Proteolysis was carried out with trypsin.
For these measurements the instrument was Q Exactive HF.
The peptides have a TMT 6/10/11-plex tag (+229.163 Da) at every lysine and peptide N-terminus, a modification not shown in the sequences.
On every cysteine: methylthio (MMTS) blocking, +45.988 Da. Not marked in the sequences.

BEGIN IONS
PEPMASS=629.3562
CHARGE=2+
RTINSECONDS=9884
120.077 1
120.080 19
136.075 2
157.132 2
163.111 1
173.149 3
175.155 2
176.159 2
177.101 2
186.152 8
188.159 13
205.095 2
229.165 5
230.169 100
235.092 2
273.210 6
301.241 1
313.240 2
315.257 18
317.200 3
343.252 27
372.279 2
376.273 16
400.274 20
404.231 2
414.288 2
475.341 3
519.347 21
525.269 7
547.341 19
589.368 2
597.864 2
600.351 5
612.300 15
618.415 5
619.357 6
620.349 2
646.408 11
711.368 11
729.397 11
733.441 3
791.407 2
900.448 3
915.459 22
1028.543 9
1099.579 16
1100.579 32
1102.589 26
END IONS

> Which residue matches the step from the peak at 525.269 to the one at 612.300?
The gap amounts to 87.031; the matching residue is serine (S) at residue mass 87.032.

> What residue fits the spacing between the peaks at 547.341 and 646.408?
A difference of 99.067 is observed; it matches valine (V), residue mass 99.068.

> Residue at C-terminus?
Lysine, i.e. K.

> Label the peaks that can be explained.
| m/z | ion |
|---|---|
| 376.27 | y1 |
| 525.27 | y2 |
| 612.30 | y3 |
| 711.37 | y4 |
| 915.46 | y6 |
| 343.25 | b1 |
| 400.27 | b2 |
| 547.34 | b3 |
| 646.41 | b4 |
| 733.44 | b5 |
| 315.26 | a1 |
| 372.28 | a2 |
| 519.35 | a3 |
| 618.42 | a4 |
| 620.35 | parent-H2O(2+) |
| 177.10 | internal GF-CO |
| 205.10 | internal GF |
| 120.08 | imm(F) |
| 230.17 | tag ion |

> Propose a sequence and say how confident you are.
{"LGFVSCK": "high, 99%"}